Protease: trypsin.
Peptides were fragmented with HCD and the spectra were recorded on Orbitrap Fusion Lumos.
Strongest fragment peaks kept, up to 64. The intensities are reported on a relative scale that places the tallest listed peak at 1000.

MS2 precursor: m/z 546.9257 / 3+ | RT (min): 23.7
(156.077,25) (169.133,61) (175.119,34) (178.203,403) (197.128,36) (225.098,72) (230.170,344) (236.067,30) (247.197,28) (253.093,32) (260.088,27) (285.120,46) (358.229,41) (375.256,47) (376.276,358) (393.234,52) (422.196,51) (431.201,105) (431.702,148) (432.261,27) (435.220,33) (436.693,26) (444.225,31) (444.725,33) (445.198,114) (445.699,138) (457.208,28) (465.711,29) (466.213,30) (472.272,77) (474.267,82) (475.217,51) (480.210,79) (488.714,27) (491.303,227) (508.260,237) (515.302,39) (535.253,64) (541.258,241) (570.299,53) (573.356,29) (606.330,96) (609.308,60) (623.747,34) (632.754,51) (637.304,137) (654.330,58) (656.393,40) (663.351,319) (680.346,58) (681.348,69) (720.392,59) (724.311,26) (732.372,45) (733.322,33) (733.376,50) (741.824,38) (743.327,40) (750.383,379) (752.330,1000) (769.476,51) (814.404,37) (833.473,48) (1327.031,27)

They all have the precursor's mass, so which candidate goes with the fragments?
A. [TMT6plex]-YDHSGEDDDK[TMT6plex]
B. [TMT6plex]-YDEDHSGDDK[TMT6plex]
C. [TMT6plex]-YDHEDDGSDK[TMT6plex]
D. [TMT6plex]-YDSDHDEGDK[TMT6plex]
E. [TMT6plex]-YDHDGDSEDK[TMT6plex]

B.

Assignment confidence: 0.99
Peak labels: b4 = 752.330, y5 = 750.383, y1 = 376.276, cleaved tag = 230.170, y4 = 663.351, b2 = 508.260, y2 = 491.303, b3 = 637.304, b5²⁺ = 445.198, y3 = 606.330, internal-HS = 225.098, a3 = 609.308, b1 = 393.234, y5-H2O = 732.372, y6²⁺+i = 444.725, y6-H2O²⁺ = 435.220, internal-DH = 253.093, y6²⁺ = 444.225, b6²⁺ = 488.714, internal-SGD = 260.088